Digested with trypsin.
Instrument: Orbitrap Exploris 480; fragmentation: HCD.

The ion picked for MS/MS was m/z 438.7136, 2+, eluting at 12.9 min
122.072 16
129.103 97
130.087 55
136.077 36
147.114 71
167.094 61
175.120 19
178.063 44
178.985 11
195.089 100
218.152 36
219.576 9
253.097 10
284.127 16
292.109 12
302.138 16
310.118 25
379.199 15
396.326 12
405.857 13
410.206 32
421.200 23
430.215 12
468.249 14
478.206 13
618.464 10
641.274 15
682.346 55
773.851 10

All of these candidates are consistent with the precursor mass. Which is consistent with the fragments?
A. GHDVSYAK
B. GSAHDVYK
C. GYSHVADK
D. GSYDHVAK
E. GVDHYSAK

GHDVSYAK, labeled A. Matched b and y fragment ions: 7 for A, 3 for B, 2 for C, 3 for D and 4 for E.

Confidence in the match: very strong
Fragment matches: 147.114 [y(1)]; 218.152 [y(2)]; 468.249 [y(4)]; 682.346 [y(6)]; 410.206 [y(7)(2+)]; 195.089 [b(2)]; 310.118 [b(3)]; 129.103 [y(1)-H2O]; 130.087 [y(1)-NH3]; 292.109 [b(3)-H2O]; 478.206 [b(5)-H2O]; 641.274 [b(6)-H2O]; 167.094 [a(2)]; 253.097 [internal-HD]; 284.127 [internal-DVS-H2O]; 302.138 [internal-DVS]; 136.077 [immonium Y]